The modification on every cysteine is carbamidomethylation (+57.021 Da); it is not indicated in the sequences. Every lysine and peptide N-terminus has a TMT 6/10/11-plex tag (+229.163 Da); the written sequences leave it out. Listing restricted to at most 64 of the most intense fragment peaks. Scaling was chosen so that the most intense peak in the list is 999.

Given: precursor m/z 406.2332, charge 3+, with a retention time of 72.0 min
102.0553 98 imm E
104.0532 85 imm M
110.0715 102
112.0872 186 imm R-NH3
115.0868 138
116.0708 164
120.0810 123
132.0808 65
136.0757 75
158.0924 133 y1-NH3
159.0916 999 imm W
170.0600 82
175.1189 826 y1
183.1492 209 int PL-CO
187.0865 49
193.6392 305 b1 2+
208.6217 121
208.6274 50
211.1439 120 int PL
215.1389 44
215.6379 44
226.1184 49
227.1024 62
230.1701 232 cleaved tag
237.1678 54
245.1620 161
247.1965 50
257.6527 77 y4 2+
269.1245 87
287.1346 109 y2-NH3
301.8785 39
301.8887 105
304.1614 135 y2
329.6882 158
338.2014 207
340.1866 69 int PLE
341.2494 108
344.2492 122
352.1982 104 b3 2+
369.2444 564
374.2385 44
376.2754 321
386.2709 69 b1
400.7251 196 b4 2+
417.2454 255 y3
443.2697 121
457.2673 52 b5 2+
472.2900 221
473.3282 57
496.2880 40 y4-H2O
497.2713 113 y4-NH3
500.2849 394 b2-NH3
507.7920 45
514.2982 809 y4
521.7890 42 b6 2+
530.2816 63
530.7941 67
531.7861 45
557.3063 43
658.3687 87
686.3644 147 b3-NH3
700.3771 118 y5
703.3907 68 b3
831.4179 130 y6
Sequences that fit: {"RMWPLER": "almost certain, 99%"}
Intensity explained: 61%
Bond coverage: 6 of 6
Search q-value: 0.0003
Protein's organism: Mus musculus
Residues the ladder does not order: none

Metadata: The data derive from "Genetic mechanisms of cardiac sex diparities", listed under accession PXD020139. Sample organism: Mus musculus. Recorded for this sample: material: heart; mixed conditions: sexes and strains or genotypes in one TMT set; fraction: 3. Proteins were subjected to digestion with trypsin. Which instrument and fragmentation? Q Exactive HF and HCD.